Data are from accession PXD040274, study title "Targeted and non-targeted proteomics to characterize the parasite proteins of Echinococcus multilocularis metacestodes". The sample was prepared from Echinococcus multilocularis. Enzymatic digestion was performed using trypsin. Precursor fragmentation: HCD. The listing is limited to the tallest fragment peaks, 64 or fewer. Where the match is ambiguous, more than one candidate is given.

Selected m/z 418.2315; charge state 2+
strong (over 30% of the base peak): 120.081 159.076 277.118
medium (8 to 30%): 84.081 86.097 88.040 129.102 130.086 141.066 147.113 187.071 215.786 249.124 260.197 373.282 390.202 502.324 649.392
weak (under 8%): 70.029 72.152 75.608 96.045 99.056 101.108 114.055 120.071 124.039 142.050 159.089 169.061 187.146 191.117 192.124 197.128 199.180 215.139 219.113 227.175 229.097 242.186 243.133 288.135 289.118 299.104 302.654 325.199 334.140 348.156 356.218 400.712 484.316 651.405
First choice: DAFEILK
Probability correct: 99%
Could also be: nothing close
Formula: C39H62N8O12; Mass error: -0.3 ppm; Observed mass: 834.448 Da; Residues the ladder does not order: D1-A2
Matched peaks: 159.08 (a2), 120.08 (imm. F), 277.12 (internal FE), 147.11 (y1), 260.20 (y2), 187.07 (b2), 129.10 (y1-H2O), 390.20 (internal FEI), 86.10 (imm. L/I), 649.39 (y5), 502.32 (y4), 130.09 (y1-NH3), 373.28 (y3), 88.04 (a1), 84.08 (imm. K-NH3), 249.12 (internal FE-CO), 191.12 (internal AF-CO), 484.32 (y4-H2O), 243.13 (internal EI), 215.14 (internal EI-CO), 242.19 (y2-H2O), 199.18 (internal IL-CO), 325.20 (y5²⁺), 227.18 (internal IL), 334.14 (b3), 348.16 (internal AFE), 169.06 (b2-H2O), 219.11 (internal AF), 101.11 (imm. K), 356.22 (internal EIL)